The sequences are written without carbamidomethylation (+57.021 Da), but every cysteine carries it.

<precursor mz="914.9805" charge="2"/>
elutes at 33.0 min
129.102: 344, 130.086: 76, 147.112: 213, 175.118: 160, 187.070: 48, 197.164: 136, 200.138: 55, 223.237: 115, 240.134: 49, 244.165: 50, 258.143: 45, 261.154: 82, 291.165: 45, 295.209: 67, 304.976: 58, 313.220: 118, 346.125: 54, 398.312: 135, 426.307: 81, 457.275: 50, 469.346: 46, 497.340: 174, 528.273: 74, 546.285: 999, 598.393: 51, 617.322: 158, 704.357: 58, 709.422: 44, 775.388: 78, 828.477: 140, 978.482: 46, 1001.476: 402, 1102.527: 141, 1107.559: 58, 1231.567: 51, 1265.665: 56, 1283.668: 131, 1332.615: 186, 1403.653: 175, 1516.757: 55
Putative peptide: KALLATETPEASAPGTSGK
Match confidence: high, 99%
Mods: none; Formula: C78H133N21O29; Calculated monoisotopic mass: 1827.9578 Da; Precursor mass error: -6.2 ppm; Share of listed intensity explained: 81%; Backbone bonds with an ion: 13 of 18; Protein match: Ribosomal L1 domain-containing protein 1 (Rsl1d1, Q8BVY0); Location: 392-410; Precursor neutral mass: 1827.946 Da; Order not shown by the fragments: K1-A2, P9-E10, P14-T16, S17-G18
Marked peaks:
129.102: 344 [y1-H2O], 130.086: 76 [y1-NH3], 147.112: 213 [y1], 175.118: 160 [?], 187.070: 48 [?], 197.164: 136 [?], 200.138: 55 [b2], 223.237: 115 [?], 240.134: 49 [?], 244.165: 50 [?], 258.143: 45 [?], 261.154: 82 [?], 291.165: 45 [y3], 295.209: 67 [b3-H2O], 304.976: 58 [?], 313.220: 118 [b3], 346.125: 54 [?], 398.312: 135 [a4], 426.307: 81 [b4], 457.275: 50 [?], 469.346: 46 [a5], 497.340: 174 [b5], 528.273: 74 [y6-H2O], 546.285: 999 [y6], 598.393: 51 [b6], 617.322: 158 [y7], 704.357: 58 [y8], 709.422: 44 [b7-H2O], 775.388: 78 [y9], 828.477: 140 [b8], 978.482: 46 [?], 1001.476: 402 [y11], 1102.527: 141 [y12], 1107.559: 58 [?], 1231.567: 51 [y13], 1265.665: 56 [b13-H2O], 1283.668: 131 [b13], 1332.615: 186 [y14], 1403.653: 175 [y15], 1516.757: 55 [y16]

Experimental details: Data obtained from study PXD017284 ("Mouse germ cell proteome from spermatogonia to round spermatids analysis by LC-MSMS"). Organism(s): Mus musculus. Experimental condition: material: male germ cells; fraction: fraction 1. Protease for the digest: trypsin. Mass spectrometer Q Exactive HF, fragmentation HCD.